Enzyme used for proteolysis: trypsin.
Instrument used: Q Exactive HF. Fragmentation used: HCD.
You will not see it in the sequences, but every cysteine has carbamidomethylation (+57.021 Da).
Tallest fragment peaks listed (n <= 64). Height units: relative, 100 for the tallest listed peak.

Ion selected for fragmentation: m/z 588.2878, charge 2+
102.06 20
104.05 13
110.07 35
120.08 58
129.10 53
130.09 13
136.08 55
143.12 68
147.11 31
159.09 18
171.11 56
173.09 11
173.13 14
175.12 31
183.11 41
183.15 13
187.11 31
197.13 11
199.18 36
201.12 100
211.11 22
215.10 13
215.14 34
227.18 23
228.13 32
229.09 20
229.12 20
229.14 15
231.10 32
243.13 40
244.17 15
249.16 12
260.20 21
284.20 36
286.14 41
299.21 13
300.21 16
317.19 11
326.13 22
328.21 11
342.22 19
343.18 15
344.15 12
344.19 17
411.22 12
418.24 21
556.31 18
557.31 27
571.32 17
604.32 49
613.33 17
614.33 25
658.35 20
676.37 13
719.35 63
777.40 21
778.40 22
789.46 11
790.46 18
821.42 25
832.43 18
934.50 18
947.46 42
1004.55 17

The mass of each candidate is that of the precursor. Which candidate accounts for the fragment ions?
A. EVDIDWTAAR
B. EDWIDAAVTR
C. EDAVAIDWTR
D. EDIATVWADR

It's A: EVDIDWTAAR.

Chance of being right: 0.99
Marked peaks:
m/z 201.12: a2
m/z 719.35: y6
m/z 604.32: y5
m/z 947.46: y8
m/z 175.12: y1
m/z 211.11: b2-H2O
m/z 326.13: b3-H2O
m/z 418.24: y4
m/z 229.12: b2
m/z 102.06: a1
m/z 832.43: y7
m/z 159.09: imm W
m/z 344.15: b3
m/z 317.19: y3